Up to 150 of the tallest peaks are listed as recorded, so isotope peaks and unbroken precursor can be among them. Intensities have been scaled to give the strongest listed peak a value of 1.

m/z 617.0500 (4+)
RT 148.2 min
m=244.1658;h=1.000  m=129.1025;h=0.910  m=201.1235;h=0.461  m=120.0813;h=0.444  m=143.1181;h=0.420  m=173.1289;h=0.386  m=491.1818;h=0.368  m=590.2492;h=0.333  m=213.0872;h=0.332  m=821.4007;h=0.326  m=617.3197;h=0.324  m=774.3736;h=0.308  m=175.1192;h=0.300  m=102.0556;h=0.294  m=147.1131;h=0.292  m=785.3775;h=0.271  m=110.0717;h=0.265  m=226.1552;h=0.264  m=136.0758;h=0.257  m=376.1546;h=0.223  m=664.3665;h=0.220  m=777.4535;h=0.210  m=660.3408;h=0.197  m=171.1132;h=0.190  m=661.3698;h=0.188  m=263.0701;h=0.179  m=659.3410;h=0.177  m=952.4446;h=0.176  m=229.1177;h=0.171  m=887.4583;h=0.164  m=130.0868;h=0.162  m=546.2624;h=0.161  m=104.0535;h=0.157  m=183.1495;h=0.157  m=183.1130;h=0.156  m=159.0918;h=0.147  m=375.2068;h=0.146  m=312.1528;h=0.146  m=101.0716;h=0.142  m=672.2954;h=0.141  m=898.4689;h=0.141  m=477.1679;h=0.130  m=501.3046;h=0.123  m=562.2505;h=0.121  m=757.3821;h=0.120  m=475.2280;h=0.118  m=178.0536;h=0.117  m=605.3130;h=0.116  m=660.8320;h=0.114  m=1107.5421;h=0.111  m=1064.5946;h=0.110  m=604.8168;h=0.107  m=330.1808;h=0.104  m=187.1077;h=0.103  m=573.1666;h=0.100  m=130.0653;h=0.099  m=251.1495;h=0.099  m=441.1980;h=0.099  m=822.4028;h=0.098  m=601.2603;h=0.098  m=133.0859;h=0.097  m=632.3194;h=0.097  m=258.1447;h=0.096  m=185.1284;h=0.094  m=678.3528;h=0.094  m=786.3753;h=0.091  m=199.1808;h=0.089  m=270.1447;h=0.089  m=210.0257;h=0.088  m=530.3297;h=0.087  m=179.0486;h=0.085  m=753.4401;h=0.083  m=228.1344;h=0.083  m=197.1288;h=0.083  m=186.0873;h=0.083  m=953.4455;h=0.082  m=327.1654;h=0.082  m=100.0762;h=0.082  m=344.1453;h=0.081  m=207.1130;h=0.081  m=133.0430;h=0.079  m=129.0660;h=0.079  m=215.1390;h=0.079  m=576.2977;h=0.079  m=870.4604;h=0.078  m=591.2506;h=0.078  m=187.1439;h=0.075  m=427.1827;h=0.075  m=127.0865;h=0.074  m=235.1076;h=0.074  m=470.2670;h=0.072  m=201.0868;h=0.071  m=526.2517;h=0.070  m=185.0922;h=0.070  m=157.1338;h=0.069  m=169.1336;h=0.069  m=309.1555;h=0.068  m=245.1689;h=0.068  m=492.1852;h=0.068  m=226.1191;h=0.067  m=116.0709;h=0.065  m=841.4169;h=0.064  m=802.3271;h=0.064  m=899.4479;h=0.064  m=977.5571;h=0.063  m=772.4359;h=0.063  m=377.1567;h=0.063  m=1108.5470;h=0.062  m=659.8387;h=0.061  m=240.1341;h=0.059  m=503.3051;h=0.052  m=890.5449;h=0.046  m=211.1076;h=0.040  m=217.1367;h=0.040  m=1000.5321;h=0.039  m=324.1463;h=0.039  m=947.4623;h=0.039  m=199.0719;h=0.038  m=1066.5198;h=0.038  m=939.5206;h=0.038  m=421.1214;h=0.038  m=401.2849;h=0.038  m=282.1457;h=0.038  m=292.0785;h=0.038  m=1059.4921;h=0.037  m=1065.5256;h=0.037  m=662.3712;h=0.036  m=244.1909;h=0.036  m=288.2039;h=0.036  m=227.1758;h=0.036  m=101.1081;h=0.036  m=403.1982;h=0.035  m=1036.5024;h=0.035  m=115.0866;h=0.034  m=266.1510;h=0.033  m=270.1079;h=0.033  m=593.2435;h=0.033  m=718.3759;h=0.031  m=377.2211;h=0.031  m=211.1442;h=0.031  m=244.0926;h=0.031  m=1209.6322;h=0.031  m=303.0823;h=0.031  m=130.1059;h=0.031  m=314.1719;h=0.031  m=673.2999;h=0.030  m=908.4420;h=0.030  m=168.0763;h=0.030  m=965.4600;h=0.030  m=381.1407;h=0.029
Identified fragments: 147.1131 = y1 +K; 244.1658 = y2 +P; 375.2068 = y3 +M; 503.3051 = y4 +K; 753.4401 = y6 +HL; 939.5206 = y7 +W; 470.2670 = y7++; 604.8168 = y10++ +GPD; 718.3759 = y12++ +VQ; 263.0701 = b2 +M(ox)D; 376.1546 = b3 +I; 491.1818 = b4 +D; 590.2492 = b5 +V; 802.3271 = b7 +PD; 129.1025 = y1-H2O; 130.0868 = y1-NH3; 226.1552 = y2-H2O; 199.0719 = b2-CH4SO; 427.1827 = b4-CH4SO; 526.2517 = b5-CH4SO; 822.4028 = precursor+++; 270.1079 = GPD internal; 344.1453 = DID internal; 441.1980 = PDVE internal; 101.0716 = imm(Q); 101.1081 = imm(K); 102.0556 = imm(E); 104.0535 = imm(M); 110.0717 = imm(H); 159.0918 = imm(W); 130.1059 = y1-H2O isotope; 245.1689 = y2 isotope; 377.1567 = b3 isotope; 492.1852 = b4 isotope; 591.2506 = b5 isotope; 605.3130 = y10++ isotope
Best hit: M(ox)DIDVPDVEVQGPDWHLKMPK (almost certain, 99%)
Modified residues: oxidation on M1 | Calculated monoisotopic mass: 2464.1767 Da | Explained intensity: 34% | Cleavages seen: 13 of 20 | From protein: Neuroblast differentiation-associated protein AHNAK (AHNAK, Q09666) | Organism: Homo sapiens

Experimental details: Derived from Homo sapiens. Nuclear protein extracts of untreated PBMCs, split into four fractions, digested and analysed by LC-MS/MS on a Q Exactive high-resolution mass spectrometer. Cleavage enzyme: trypsin. Fragmentation method: HCD.